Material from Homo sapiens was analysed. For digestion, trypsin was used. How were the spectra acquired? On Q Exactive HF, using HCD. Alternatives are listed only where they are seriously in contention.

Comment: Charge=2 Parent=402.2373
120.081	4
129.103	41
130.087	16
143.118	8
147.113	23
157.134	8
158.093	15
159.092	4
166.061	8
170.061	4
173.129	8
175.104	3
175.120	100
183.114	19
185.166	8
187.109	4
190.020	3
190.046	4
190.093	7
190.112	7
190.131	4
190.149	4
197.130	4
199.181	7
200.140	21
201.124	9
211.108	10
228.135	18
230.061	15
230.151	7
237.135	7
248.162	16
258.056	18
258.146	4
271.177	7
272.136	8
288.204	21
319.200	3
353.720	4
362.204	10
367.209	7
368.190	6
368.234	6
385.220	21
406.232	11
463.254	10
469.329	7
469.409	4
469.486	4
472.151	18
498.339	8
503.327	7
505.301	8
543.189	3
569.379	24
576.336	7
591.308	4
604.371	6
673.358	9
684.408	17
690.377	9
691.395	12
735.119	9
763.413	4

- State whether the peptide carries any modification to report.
  No reportable modification.

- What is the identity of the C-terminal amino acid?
  Lysine (K)

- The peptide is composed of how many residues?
  7 residues long.

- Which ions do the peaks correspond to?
  147.11,y1
248.16,y2
362.20,y3
463.25,y4
576.34,y5
690.38,y6
228.14,b2
129.10,y1-H2O
130.09,y1-NH3
230.15,y2-H2O
673.36,y6-NH3
211.11,b2-NH3
200.14,a2

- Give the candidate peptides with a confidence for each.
  LNLTNTK
Reliability: 0.99

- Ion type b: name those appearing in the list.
  b2.

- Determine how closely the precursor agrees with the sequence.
  The deviation from the calculated m/z of 402.2347 is +6.4 ppm.

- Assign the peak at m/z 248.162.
  m/z 248.162 is labelled y2, which refers to the last 2 residues (TK), charge 1+.